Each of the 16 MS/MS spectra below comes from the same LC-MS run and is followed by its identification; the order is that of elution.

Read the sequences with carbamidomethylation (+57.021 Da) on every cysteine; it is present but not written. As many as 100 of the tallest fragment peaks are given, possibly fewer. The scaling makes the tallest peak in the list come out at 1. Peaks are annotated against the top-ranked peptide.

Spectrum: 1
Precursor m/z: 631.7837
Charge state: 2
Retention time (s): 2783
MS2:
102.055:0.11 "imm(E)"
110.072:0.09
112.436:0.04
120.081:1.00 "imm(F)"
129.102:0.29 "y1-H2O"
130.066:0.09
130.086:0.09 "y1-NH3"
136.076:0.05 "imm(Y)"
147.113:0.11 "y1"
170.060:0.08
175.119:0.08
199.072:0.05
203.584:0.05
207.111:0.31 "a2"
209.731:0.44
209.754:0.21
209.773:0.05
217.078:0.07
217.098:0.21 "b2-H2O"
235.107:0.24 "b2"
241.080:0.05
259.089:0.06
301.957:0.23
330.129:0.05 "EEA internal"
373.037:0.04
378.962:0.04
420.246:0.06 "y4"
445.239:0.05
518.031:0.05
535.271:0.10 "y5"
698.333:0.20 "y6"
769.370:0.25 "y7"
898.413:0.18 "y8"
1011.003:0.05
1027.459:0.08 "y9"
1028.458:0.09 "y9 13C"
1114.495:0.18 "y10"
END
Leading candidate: FSEEAYDSSVK as its M+1 isotope
Conf.: 99%
Could also be: nothing close
Order not fixed by the main ion series: S8-V10

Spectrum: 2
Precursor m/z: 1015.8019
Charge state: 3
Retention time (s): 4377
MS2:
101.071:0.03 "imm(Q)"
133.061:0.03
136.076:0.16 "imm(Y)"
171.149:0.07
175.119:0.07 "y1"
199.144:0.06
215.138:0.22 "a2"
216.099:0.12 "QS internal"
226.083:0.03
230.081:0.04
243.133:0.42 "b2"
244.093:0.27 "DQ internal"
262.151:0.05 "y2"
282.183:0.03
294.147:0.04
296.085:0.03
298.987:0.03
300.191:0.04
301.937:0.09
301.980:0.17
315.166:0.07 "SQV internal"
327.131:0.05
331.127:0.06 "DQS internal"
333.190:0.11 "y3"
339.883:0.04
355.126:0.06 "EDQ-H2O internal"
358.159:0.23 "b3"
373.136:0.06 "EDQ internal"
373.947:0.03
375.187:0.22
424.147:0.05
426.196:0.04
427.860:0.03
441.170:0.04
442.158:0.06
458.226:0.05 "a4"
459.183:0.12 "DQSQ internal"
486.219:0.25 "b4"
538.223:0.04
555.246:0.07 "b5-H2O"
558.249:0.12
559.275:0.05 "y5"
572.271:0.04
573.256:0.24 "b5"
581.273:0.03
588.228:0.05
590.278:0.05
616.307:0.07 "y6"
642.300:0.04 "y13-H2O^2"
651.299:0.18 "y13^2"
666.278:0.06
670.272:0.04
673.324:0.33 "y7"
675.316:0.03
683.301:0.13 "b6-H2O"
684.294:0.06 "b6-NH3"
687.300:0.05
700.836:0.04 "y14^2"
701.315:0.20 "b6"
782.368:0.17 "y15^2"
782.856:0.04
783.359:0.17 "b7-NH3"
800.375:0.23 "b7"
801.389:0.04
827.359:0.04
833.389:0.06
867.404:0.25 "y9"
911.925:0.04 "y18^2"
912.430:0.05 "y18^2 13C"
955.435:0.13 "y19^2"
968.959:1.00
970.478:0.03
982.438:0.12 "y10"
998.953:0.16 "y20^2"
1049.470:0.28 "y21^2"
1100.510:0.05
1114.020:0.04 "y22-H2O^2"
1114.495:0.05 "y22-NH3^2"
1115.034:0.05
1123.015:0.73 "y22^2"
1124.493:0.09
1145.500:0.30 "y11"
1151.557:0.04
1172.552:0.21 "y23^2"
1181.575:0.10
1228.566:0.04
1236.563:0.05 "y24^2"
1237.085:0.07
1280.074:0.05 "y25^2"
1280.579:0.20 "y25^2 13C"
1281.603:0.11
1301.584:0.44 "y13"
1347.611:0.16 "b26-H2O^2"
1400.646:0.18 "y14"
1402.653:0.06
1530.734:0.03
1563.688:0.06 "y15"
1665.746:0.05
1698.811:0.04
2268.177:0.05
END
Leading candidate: LEDQSQVFTSSSATYVGVYDGHGGPEASR as its M+1 isotope
Conf.: 99%
Could also be: nothing close
Order not fixed by the main ion series: L1-E2, S12-T14, G17-V18, G21-H22, P25-E26

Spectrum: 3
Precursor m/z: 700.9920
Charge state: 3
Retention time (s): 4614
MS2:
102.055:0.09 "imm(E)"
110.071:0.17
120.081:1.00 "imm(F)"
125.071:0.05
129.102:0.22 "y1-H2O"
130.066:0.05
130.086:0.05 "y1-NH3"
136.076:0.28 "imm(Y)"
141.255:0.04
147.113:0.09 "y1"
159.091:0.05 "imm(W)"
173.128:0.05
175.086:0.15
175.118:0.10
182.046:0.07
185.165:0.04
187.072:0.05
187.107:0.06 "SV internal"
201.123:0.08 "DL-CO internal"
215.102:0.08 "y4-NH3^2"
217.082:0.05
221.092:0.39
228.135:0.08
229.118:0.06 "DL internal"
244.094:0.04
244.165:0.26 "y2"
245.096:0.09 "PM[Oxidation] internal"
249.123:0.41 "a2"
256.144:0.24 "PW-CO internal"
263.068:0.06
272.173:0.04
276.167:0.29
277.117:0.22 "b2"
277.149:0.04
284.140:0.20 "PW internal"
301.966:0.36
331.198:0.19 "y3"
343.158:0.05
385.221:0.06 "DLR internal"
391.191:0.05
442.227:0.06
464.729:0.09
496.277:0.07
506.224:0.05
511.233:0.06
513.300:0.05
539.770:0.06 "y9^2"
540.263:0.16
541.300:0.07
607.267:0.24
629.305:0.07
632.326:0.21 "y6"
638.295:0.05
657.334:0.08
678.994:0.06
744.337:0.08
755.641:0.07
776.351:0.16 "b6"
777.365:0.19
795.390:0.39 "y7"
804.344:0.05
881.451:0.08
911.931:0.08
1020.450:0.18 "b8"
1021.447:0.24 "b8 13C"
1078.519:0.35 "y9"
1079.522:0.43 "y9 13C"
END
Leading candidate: FEDLRDPM[Oxidation]PWYSVDSPK as its M+3 isotope
Conf.: 98%
Could also be: nothing close
Order not fixed by the main ion series: F1-E2, D3-D6, P7-M8, P9-W10, S12-D14

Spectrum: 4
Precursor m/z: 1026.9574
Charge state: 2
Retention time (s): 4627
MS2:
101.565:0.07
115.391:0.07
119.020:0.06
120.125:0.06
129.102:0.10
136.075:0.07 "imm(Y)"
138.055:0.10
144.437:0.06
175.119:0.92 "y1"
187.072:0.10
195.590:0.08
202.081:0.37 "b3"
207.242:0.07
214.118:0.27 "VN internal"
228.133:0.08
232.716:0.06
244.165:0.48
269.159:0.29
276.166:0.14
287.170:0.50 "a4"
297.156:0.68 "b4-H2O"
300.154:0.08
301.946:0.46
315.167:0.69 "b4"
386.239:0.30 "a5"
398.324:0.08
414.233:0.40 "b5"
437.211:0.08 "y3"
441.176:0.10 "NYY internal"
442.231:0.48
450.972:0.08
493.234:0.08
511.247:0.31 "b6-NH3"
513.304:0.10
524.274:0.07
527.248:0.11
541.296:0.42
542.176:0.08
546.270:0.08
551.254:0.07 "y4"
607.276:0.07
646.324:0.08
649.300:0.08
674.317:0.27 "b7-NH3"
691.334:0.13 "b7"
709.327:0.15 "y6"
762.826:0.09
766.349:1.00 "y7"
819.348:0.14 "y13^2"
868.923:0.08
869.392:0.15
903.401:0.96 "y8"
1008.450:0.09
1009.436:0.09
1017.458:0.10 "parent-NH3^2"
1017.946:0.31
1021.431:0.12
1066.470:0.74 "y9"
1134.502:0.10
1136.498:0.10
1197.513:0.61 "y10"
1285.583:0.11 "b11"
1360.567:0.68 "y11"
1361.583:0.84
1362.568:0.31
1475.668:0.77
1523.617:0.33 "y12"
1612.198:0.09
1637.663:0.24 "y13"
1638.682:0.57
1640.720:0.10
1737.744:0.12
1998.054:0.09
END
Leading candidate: GGSLVNYYMYHGGTNFDR as its M+2 isotope
Conf.: 99%
Could also be: nothing close
Order not fixed by the main ion series: G1-S3, G13-T14, F16-D17

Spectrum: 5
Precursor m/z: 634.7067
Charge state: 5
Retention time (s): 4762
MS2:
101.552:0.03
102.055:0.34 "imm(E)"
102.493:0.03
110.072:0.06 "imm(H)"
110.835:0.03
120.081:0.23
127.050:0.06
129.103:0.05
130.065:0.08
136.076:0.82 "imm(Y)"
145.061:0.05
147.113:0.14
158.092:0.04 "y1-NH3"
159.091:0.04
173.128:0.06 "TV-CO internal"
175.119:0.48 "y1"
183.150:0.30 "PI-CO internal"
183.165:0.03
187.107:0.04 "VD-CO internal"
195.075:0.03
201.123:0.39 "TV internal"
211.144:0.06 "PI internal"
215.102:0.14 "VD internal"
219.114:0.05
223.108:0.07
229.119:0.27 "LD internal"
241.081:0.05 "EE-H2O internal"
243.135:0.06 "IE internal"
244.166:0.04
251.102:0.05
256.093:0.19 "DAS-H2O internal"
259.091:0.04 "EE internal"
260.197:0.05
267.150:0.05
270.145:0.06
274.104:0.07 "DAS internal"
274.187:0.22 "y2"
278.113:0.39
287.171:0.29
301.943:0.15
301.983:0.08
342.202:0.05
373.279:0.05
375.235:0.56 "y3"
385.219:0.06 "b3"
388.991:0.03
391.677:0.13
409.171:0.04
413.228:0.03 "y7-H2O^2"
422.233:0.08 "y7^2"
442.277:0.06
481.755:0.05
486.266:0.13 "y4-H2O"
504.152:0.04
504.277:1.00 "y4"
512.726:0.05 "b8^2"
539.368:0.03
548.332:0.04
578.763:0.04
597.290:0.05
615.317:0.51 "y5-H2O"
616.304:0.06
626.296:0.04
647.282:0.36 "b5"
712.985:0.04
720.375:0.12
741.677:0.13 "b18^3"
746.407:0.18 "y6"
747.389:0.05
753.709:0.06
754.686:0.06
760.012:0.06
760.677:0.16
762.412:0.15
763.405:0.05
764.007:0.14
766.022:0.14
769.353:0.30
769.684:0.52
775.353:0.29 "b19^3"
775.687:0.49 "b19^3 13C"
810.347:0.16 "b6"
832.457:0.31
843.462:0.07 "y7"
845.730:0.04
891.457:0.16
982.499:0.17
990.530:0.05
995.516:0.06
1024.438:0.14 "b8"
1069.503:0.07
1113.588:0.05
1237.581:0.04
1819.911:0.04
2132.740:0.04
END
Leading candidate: RLDM[Oxidation]DYVDVLYCHRPDASTPIEETVR as its M+3 isotope
Conf.: 90%
Could also be: nothing close
Protein match: Probable voltage-gated potassium channel subunit beta (KAB1, O23016); Order not fixed by the main ion series: R1-D3, M4-D5, V7-D8, V9-S18, I21-E22

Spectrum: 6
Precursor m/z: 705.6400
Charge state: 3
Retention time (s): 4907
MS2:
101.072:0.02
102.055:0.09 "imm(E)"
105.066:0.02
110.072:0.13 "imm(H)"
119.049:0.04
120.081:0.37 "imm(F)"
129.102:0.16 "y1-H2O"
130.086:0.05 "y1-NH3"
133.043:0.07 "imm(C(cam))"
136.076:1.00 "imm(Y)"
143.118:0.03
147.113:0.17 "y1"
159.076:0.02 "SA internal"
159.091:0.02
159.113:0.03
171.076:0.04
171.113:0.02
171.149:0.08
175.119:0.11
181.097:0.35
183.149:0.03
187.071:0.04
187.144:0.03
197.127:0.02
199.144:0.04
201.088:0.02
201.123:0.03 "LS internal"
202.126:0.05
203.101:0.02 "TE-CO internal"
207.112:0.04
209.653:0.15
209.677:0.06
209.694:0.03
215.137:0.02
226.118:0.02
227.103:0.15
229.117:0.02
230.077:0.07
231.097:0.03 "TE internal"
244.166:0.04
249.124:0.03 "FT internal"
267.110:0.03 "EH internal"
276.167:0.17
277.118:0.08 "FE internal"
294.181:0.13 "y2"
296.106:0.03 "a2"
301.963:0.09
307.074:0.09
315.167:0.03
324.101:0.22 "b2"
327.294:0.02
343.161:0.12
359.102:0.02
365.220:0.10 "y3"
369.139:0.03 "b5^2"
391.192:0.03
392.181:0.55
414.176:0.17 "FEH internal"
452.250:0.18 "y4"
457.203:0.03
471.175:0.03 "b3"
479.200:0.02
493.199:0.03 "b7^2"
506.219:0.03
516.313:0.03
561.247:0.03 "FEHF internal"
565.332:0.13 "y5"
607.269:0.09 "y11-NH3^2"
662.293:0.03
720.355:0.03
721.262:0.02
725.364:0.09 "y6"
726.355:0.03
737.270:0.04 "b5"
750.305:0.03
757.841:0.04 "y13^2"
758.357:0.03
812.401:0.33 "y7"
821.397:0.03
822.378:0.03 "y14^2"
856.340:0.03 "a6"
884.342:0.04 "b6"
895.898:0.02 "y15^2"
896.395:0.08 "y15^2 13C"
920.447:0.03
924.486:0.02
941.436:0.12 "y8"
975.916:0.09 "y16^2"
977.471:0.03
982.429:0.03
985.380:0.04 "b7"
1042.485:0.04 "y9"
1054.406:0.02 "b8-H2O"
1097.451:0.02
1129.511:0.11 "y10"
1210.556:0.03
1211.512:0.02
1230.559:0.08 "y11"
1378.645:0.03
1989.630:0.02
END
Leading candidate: YCFEHFTSTESCLSAFK as its M+1 isotope
Conf.: 99%
Could also be: nothing close
Order not fixed by the main ion series: none

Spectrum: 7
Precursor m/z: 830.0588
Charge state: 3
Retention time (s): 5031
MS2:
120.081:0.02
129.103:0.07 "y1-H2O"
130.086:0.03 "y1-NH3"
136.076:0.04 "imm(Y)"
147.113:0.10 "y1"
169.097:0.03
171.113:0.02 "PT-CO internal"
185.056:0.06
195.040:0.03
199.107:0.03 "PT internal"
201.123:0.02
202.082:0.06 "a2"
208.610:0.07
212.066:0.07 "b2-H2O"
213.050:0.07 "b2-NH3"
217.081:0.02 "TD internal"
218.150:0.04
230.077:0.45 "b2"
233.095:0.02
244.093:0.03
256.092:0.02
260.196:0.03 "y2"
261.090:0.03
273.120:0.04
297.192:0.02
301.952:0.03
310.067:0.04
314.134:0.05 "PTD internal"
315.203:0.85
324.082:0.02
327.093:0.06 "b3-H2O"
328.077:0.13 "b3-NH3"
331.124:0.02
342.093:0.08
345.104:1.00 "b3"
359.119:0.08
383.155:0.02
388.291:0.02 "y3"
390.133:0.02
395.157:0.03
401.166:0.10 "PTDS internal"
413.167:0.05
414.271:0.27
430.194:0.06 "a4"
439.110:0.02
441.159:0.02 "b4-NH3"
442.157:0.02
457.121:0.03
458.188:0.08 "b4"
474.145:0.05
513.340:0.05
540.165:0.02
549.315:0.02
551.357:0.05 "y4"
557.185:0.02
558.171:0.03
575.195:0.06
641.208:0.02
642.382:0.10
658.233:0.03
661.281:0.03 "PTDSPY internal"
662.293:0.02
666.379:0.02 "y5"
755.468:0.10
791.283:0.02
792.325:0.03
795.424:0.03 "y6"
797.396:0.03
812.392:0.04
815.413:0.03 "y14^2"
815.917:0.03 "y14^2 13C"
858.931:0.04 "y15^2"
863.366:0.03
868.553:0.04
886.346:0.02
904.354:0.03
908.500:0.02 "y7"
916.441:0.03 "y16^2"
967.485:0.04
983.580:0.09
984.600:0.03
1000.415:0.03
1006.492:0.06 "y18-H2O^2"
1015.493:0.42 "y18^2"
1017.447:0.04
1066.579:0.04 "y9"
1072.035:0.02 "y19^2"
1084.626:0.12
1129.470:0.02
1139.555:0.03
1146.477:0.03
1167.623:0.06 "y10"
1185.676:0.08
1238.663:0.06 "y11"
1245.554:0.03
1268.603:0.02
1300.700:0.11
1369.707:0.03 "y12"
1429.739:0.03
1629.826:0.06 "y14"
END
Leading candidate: DNDLPTDSPYMATGTLEDYKLK as its M+1 isotope
Conf.: 99%
Could also be: nothing close
Order not fixed by the main ion series: D1-N2, P5-T6, P9-Y10, G14-T15

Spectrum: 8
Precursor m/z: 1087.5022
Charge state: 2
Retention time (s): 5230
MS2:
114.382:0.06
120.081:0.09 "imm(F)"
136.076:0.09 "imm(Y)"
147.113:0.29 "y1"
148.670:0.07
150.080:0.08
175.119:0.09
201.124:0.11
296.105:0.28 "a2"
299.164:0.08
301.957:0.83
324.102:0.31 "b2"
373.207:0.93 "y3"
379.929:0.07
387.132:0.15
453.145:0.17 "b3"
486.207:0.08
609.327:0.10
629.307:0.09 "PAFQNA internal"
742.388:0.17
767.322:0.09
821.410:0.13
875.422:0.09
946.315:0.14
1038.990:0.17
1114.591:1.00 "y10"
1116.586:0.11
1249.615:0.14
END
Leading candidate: CYESYNELPAFQNALPEK as its M+1 isotope
Conf.: 90%
Could also be: nothing close
Order not fixed by the main ion series: C1-Y2, S4-L8, P9-L15, P16-E17

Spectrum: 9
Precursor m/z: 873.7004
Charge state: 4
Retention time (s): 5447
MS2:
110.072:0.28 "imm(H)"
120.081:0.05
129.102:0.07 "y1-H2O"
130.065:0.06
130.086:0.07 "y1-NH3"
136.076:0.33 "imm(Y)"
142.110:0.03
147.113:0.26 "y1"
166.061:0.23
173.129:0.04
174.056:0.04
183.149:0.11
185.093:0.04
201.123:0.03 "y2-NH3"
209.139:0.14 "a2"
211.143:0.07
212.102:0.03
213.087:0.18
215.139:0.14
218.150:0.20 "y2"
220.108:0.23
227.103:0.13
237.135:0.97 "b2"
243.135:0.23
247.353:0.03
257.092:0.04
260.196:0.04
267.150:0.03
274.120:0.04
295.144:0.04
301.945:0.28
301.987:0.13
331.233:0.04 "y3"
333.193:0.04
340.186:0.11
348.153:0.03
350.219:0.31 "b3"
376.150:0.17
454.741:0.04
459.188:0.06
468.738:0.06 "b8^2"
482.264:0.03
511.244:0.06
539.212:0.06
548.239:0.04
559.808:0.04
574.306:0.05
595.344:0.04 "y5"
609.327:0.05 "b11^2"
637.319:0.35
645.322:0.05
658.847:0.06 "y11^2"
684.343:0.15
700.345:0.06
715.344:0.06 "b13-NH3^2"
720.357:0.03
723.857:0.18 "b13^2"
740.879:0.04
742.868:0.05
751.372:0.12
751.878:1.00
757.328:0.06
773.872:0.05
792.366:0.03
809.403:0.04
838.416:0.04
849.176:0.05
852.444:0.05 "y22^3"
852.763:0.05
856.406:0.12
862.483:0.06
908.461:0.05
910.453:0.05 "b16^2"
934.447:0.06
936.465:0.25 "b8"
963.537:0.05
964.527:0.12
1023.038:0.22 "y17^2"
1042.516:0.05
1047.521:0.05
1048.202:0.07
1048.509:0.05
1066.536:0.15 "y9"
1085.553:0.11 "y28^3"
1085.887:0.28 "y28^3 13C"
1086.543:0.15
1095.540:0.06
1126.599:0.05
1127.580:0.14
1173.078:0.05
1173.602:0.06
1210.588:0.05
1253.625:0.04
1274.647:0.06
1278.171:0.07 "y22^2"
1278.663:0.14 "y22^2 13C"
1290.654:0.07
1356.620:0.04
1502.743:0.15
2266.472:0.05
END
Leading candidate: VHLQYTGHPIANDPLYLNQHIDNLETYIAK as its M+1 isotope
Conf.: 90%
Could also be: nothing close
Order not fixed by the main ion series: V1-H2, Q4-H8, P9-A11, N12-D13, P14-Y16, L17-Q19, H20-I21, D22-E25, T26-Y27

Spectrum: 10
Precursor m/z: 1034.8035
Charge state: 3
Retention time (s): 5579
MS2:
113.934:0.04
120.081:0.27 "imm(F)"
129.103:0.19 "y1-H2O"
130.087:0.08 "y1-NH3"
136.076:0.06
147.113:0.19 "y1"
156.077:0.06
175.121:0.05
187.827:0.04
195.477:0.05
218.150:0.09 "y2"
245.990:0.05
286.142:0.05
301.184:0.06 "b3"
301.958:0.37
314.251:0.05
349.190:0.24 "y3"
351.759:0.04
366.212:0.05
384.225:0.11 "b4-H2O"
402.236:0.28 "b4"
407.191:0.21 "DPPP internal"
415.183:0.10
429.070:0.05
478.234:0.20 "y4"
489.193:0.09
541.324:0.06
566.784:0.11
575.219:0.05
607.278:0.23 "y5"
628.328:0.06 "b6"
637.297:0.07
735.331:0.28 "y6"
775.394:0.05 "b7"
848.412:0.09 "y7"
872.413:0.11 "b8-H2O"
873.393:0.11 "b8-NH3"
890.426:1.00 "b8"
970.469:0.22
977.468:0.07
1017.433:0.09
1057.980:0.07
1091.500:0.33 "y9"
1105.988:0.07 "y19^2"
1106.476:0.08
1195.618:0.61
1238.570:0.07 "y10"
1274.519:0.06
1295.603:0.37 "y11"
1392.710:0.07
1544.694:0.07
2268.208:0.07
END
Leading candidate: KATTPEFDPPPDFTNM[Oxidation]GFDQIQEEMAK as its M+2 isotope
Conf.: 95%
Could also be: nothing close
Protein match: At2g46000 (At2g46000, O82812); Order not fixed by the main ion series: K1-T3, P5-E6, P9-M16, D19-Q20

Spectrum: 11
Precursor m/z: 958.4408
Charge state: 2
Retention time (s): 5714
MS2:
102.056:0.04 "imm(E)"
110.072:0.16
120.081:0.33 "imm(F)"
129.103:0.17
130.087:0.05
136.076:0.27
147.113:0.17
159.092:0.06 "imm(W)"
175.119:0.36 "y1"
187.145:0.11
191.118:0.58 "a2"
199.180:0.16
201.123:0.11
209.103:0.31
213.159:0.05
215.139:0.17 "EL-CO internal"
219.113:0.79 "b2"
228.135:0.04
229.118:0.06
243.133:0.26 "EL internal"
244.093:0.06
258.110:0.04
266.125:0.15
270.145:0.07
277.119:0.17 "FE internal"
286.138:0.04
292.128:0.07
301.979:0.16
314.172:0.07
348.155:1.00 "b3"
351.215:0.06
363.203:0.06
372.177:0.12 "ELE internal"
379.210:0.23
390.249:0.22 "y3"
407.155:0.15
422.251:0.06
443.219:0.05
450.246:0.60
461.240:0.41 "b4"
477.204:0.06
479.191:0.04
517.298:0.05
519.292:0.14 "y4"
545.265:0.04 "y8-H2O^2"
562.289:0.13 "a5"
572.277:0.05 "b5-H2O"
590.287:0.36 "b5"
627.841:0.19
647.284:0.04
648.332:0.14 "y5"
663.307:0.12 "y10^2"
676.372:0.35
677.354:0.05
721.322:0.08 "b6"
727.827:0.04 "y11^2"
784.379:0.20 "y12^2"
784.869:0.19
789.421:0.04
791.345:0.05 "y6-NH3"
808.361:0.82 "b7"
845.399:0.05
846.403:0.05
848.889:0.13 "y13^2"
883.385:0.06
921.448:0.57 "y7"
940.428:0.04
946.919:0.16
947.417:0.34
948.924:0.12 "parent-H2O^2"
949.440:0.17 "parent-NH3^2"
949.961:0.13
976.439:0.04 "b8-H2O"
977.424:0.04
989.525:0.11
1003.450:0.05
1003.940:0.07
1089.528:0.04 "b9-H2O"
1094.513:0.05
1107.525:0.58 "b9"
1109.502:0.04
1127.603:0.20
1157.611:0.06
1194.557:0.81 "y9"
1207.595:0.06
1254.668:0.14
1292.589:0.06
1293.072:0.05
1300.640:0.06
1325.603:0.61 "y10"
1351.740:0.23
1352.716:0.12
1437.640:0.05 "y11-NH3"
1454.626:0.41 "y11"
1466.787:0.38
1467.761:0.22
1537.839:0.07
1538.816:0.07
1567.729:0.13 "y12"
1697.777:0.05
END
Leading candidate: AFELEMSWICEESKR as its M+1 isotope
Conf.: 99%
Could also be: nothing close
Protein match: Proteasome subunit alpha type-3 (PAG1, O23715); Order not fixed by the main ion series: A1-F2, S13-K14

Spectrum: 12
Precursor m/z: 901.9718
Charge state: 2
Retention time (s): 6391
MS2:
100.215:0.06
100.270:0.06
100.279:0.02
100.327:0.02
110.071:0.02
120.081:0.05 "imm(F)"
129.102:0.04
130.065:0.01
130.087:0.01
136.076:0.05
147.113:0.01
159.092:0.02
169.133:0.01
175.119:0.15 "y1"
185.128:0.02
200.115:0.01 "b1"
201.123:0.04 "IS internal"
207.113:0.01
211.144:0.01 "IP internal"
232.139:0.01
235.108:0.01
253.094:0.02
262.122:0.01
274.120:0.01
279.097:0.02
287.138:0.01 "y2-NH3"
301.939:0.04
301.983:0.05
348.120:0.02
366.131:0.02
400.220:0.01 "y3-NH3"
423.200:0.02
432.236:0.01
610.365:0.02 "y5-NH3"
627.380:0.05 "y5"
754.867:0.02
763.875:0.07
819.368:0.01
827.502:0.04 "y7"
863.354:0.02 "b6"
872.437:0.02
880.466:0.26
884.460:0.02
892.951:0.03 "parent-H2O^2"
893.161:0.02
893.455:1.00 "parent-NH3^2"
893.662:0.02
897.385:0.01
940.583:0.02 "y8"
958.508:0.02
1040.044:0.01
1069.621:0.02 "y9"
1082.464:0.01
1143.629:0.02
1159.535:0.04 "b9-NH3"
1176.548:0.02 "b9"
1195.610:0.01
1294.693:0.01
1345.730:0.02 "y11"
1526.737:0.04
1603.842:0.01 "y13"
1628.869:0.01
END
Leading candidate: [Carbamyl]-REEFEEISIPILER
Conf.: 90%
Could also be: nothing close
Order not fixed by the main ion series: F4-E5, S8-I9, P10-E13

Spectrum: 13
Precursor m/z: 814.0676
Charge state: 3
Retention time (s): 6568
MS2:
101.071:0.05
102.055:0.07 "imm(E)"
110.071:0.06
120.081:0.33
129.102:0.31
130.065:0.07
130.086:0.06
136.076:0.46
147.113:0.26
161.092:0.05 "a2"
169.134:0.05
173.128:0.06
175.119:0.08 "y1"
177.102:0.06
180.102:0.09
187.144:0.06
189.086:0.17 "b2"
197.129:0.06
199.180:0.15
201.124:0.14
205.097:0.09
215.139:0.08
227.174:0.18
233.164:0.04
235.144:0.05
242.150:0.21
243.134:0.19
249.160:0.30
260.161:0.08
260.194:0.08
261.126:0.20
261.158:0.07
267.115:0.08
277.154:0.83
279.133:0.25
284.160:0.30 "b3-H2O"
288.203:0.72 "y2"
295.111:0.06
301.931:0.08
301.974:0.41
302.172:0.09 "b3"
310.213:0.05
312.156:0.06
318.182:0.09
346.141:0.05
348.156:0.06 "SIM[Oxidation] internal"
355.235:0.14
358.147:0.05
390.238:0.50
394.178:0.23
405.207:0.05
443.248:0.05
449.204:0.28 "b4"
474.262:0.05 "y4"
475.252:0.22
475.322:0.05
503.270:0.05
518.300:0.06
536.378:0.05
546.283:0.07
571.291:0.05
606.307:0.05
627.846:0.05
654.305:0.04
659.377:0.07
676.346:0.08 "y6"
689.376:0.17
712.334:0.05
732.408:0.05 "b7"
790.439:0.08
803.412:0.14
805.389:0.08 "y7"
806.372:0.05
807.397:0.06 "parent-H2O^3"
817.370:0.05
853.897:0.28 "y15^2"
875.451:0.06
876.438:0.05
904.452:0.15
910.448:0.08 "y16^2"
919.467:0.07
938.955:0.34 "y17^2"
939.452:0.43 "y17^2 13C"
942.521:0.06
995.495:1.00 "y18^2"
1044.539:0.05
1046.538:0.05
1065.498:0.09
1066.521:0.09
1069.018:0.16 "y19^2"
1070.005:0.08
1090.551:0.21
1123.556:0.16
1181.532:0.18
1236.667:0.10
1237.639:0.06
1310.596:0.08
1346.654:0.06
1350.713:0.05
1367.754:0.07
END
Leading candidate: TSIM[Oxidation]LGLGETDEELKEAMADLR as its M+2 isotope
Conf.: 99%
Could also be: nothing close
Order not fixed by the main ion series: T1-S2, G8-K15, A17-M18, A19-D20

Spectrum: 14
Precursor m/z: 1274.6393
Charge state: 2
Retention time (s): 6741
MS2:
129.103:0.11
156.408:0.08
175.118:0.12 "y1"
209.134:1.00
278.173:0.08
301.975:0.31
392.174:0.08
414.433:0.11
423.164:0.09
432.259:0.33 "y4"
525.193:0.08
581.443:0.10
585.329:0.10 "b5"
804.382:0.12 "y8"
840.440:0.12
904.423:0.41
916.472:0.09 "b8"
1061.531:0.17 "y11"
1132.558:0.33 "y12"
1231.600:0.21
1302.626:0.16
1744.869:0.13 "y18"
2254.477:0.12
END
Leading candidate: DKLDLSMLEAEAVASGLGAEDLGSR as its M+1 isotope
Conf.: 90%
Could also be: nothing close
Protein match: SART-1 family protein DOT2 (DOT2, Q9LFE0); Order not fixed by the main ion series: D1-L5, S6-M7, E9-V13, S15-L17, G18-D21, L22-S24

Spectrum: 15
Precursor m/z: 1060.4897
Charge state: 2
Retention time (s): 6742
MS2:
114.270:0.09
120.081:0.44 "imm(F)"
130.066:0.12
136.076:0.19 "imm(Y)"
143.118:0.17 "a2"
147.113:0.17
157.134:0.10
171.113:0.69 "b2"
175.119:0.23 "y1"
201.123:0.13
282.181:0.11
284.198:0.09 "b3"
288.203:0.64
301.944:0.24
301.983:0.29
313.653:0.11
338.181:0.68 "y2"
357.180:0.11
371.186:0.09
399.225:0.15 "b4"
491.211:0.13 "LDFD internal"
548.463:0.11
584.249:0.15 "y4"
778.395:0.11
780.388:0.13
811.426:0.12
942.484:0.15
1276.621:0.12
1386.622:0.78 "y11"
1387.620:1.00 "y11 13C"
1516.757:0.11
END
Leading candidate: AVLDFDAPCSTMLLMDYR as its M+2 isotope
Conf.: 90%
Could also be: nothing close
Order not fixed by the main ion series: A1-V2, F5-A7, P8-L14, M15-D16

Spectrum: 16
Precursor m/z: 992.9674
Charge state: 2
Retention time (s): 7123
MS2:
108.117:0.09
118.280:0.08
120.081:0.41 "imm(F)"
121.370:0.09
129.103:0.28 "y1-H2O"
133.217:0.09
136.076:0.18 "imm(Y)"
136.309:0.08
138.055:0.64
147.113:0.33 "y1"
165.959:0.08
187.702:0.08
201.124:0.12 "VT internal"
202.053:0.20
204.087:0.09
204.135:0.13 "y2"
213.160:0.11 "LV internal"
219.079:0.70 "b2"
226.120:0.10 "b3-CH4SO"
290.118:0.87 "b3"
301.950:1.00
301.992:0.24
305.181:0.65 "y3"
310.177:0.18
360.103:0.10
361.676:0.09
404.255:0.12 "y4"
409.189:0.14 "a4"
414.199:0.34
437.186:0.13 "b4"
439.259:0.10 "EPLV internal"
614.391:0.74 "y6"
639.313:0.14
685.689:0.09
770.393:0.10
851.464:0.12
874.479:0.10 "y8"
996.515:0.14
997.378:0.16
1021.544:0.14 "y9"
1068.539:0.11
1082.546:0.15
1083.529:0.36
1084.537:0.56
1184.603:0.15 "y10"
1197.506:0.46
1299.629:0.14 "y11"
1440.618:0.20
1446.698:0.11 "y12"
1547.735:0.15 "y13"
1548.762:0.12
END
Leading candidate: AM[Oxidation]AFTFDYFMEPLVTGK as its M+1 isotope
Conf.: 99%
Could also be: nothing close
Order not fixed by the main ion series: A1-M2, M10-E11, P12-L13

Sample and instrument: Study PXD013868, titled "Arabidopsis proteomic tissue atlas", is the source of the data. The sample under study is from Arabidopsis thaliana. Proteolysis: trypsin. Spectra were recorded on Q Exactive HF using HCD fragmentation.